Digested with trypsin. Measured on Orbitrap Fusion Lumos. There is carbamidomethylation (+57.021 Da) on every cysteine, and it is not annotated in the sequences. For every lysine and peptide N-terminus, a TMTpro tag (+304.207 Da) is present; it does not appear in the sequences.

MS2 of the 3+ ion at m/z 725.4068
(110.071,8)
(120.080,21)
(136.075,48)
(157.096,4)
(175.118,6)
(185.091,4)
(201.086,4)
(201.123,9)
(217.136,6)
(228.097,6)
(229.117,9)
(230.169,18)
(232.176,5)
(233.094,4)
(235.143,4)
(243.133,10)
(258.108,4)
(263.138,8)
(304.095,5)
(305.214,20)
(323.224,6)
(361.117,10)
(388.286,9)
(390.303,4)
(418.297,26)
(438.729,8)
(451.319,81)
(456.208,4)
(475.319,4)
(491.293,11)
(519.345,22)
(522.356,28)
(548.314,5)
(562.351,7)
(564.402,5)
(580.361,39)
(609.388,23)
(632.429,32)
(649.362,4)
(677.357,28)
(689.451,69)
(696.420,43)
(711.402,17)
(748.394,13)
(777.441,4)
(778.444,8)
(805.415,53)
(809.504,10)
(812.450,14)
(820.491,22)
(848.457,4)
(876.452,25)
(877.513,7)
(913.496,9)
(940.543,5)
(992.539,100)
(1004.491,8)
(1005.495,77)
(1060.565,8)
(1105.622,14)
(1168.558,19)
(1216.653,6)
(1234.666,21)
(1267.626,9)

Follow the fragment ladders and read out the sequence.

For the precursor at m/z 725.4068 in charge state 3+, the neutral mass is 2173.199 Da.

From a start of water plus a proton (19.018), the y ions read from the C-terminal end:
y1 451.319: +432.301 = K(+304.21)
y2 522.356: +71.037 = A
y3 609.388: +87.032 = S
y4 696.420: +87.032 = S
y5 809.504: +113.084 = L/I
y6 940.543: +131.039 = M
MH+ exceeds the last y ion by 1233.66, corresponding to a gap (residues unknown)

Beginning at a proton (1.007), read the b ions from the N-terminus:
b1 418.297: +417.290 = L/I with the terminal +304.21
b2 519.345: +101.048 = T
b3 632.429: +113.084 = L/I
b4 689.451: +57.022 = G
b5 820.491: +131.040 = M
b6 877.513: +57.022 = G
b7 992.539: +115.026 = D
b8 1105.622: +113.083 = L/I
b9 1234.666: +129.044 = E

The spectrum is assigned to LTIGMGDLEMLSSAK, calculated mass 2173.198 Da. Caveat: nothing in these steps tells L from I.

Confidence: almost certain
Peak labels: 451.319 [y1], 522.356 [y2], 609.388 [y3], 696.420 [y4], 809.504 [y5], 940.543 [y6], 418.297 [b1], 519.345 [b2], 632.429 [b3], 689.451 [b4], 820.491 [b5], 877.513 [b6], 992.539 [b7], 1105.622 [b8], 1234.666 [b9], 1216.653 [b9-H2O], 390.303 [a1], 201.123 [int(LS)], 229.117 [int(DL)], 243.133 [int(LE)], 304.095 [int(MGD)], 361.117 [int(GMGD)], 305.214 [whole tag]